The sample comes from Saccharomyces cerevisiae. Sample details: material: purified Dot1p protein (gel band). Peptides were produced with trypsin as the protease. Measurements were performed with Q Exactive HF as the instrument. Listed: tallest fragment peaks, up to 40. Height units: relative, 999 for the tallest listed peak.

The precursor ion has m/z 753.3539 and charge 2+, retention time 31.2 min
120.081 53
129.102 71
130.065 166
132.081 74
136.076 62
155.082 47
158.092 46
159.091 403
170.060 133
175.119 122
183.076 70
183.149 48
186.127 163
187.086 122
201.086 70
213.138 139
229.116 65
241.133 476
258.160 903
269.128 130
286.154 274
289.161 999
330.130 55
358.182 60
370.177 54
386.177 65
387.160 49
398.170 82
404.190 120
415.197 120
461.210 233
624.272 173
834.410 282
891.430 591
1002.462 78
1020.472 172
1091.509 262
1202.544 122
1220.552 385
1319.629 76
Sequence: WVEAEGPLYGN[Deamidated]GGR
Match confidence: 0.99
Chemical formula: C67H96N18O22
Calculated monoisotopic mass: 1504.6947 Da
Mass error: -0.9 ppm
Share of listed intensity explained: 77%
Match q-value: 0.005
Fragment matches: 136.076 immonium Y; 155.082 internal GP; 158.092 y1-NH3; 159.091 immonium W; 175.119 y1; 183.076 internal EA-H2O; 201.086 internal EA; 229.116 internal VE; 258.160 a2; 286.154 b2; 289.161 y3; 330.130 internal EAE; 386.177 y4-H2O; 387.160 y4-NH3; 404.190 y4; 415.197 b3; 461.210 y5; 624.272 y6; 834.410 y8; 891.430 y9; 1002.462 y10-H2O; 1020.472 y10; 1091.509 y11; 1202.544 y12-H2O; 1220.552 y12; 1319.629 y13